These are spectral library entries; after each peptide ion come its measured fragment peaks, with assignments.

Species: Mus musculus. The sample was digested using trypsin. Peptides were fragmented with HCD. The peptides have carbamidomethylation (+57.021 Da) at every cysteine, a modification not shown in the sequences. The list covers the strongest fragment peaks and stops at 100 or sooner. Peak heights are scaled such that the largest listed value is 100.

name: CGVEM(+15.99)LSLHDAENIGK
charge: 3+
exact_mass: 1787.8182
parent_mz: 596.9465
peakList:
  101.072: 9
  102.001: 4
  102.056: 17  # Imm-E
  104.053: 8  # Imm-M
  110.072: 70  # Imm-H
  112.087: 4
  116.017: 9
  119.050: 5
  120.081: 38
  127.051: 27
  127.087: 4
  129.066: 4
  129.103: 100  # y1-H2O
  130.065: 8
  130.087: 37  # y1-NH3
  133.043: 41  # a1
  135.123: 6
  136.076: 47
  141.103: 13
  143.118: 6
  144.012: 7
  144.081: 10
  145.043: 9
  147.113: 44  # y1
  153.133: 4
  157.097: 8
  159.092: 14
  167.082: 4
  169.098: 6
  169.134: 7
  171.092: 8
  173.038: 10
  173.129: 16
  181.097: 5
  183.113: 7
  186.124: 17  # y2-H2O
  187.071: 7
  187.108: 7  # y2-NH3
  187.145: 12
  190.065: 20  # a2
  195.077: 8
  196.061: 8
  197.129: 6
  199.087: 14
  200.140: 5
  201.033: 12
  201.087: 4
  201.124: 26
  204.135: 53  # y2
  213.087: 6
  215.140: 11
  218.060: 52  # b2
  218.150: 8
  226.083: 5
  226.119: 5
  229.119: 6
  233.131: 5
  234.124: 6
  244.093: 8
  251.151: 6
  253.093: 12
  258.145: 6
  259.075: 12
  260.198: 4
  261.127: 7
  272.107: 8
  277.086: 13
  286.141: 5  # internal-GVE
  289.133: 13  # a3
  295.144: 7
  300.102: 6
  315.130: 4  # internal-AEN
  317.128: 29  # b3
  317.219: 11  # y3
  376.153: 6  # internal-VEM(+15.99)
  430.157: 4  # internal-DAEN
  431.262: 6  # y4
  442.216: 14  # y8²⁺
  453.173: 4  # internal-HDAE
  453.210: 4  # internal-SLHD
  462.220: 4
  542.276: 5  # y10²⁺
  567.217: 7
  598.817: 6  # y11²⁺
  602.329: 5
  631.343: 11  # y6
  640.334: 4
  645.337: 6
  648.301: 5
  653.288: 4
  680.301: 7
  704.861: 4
  728.356: 4  # y7-H2O
  746.368: 17  # y7
  767.332: 4
  880.422: 10
  883.429: 23  # y8
  996.510: 6  # y9
  1083.542: 8  # y10
  1103.575: 5
Conf.: 0.99